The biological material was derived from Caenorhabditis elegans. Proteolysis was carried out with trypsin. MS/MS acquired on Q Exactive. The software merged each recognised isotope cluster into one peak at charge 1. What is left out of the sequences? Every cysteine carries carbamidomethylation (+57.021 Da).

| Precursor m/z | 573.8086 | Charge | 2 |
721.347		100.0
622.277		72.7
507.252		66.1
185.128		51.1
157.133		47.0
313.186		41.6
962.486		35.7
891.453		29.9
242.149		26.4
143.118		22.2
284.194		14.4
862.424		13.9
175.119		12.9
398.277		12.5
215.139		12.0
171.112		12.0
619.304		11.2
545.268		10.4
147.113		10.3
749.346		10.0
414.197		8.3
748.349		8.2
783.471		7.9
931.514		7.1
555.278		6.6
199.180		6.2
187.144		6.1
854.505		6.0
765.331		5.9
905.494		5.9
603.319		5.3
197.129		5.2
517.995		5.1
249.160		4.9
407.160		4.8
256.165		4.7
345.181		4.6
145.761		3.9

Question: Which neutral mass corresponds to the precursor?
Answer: Result 1145.603 Da; calc: (m/z − 1.00728) × 2.

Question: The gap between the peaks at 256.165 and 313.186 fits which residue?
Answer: Observed 57.021, residue mass 57.021, matched to glycine (G).

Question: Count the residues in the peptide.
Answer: Number of residues: 12.

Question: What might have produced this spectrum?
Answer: ALAGIVN[Deamidated]TSSGR
Estimated probability: 0.99

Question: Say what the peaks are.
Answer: 175.119 (y1) | 507.252 (y5) | 622.277 (y6) | 721.347 (y7) | 891.453 (y9) | 962.486 (y10) | 185.128 (b2) | 256.165 (b3) | 313.186 (b4) | 157.133 (a2) | 143.118 (internal-GI-28) | 171.112 (internal-GI) | 242.149 (internal-LAG)

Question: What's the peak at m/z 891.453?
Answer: m/z 891.453 is identified as y9, representing the last 9 residues (GIVNTSSGR), charge 1+.

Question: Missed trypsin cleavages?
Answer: Missed cleavages: none.